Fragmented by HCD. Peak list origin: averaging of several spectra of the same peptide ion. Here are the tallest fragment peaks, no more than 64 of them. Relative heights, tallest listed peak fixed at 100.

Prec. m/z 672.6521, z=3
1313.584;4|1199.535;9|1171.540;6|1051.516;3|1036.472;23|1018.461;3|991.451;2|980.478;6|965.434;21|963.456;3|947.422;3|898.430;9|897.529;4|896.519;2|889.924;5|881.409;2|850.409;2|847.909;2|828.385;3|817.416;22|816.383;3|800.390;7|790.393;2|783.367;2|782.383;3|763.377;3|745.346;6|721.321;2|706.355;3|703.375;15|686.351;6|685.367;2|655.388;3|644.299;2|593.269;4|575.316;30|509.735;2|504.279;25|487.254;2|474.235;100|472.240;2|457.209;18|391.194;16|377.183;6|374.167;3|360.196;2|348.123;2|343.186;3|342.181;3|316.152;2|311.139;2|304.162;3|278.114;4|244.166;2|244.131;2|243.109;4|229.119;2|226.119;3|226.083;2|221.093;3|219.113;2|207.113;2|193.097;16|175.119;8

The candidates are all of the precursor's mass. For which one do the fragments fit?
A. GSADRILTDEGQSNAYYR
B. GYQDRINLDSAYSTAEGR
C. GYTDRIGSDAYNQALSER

C; GYTDRIGSDAYNQALSER. The matched b and y ions number 2 for A, 5 for B and 22 for C.

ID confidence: 0.99
Assigned peaks: 175.119 y1; 193.097 a2; 221.093 b2; 243.109 NQ internal; 244.131 y4-NH3 2+; 278.114 YN internal; 304.162 y2; 343.186 y6-H2O 2+; 374.167 y3-NH3; 391.194 y3; 487.254 y4-NH3; 504.279 y4; 509.735 b10-H2O 2+; 575.316 y5; 593.269 b5; 685.367 y6-H2O; 686.351 y6-NH3; 703.375 y6; 706.355 b6; 721.321 b13 2+; 763.377 b7; 790.393 y14 2+; 800.390 y7-NH3; 817.416 y7; 847.909 y15 2+; 850.409 b8; 889.924 y16-NH3 2+; 898.430 y16 2+; 947.422 b9-H2O; 963.456 y8-NH3; 965.434 b9; 980.478 y8; 1018.461 b10-H2O; 1036.472 b10; 1051.516 y9; 1171.540 a11; 1199.535 b11; 1313.584 b12